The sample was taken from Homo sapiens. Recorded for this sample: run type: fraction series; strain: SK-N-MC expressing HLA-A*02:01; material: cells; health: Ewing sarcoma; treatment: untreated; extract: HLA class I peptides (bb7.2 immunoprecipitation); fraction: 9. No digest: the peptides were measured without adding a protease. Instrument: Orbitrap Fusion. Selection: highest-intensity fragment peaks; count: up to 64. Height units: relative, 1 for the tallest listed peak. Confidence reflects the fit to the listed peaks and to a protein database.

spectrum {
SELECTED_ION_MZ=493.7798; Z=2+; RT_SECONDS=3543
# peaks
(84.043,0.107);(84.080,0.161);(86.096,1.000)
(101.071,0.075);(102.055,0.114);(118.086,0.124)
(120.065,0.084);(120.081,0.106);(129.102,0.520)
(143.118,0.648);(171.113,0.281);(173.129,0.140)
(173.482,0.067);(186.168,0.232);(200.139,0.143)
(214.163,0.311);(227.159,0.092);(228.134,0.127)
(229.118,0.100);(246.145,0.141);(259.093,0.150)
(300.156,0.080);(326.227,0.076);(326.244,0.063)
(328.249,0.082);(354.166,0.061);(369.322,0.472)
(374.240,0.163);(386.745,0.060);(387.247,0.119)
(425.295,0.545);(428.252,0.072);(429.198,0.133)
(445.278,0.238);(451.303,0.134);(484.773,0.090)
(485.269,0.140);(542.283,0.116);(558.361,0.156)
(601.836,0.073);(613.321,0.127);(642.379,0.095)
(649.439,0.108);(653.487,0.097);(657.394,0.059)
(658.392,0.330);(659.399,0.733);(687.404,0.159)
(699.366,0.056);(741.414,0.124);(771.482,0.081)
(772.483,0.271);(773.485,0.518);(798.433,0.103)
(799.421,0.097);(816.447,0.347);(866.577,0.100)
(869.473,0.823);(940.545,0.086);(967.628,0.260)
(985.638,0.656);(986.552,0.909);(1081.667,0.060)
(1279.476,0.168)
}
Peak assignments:
immonium E-H2O	84.043
immonium K-NH3	84.080
immonium L/I	86.096
immonium Q	101.071
immonium E	102.055
y1	118.086
a2	143.118
b2	171.113
y2-H2O	228.134
y2-NH3	229.118
y2	246.145
b3	300.156
y3	374.240
y4-NH3	428.252
b4	429.198
y4	445.278
parent-H2O 2+	484.773
parent-NH3 2+	485.269
b5	542.283
y5	558.361
b6	613.321
y6	687.404
b7	741.414
y7-H2O	798.433
y7-NH3	799.421
y7	816.447
b8	869.473
parent	986.552
Proposed sequence: GLEEIAKQV [confident]
Modifications: none; Elemental formula: C43H75N11O15; Precursor mass error: +0.6 ppm; Bond coverage: 7 of 8; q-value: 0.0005; Protein match: Triokinase/FMN cyclase (TKFC, Q3LXA3); Location: 173-181; Taxon: Homo sapiens; Order not shown by the fragments: G1-L2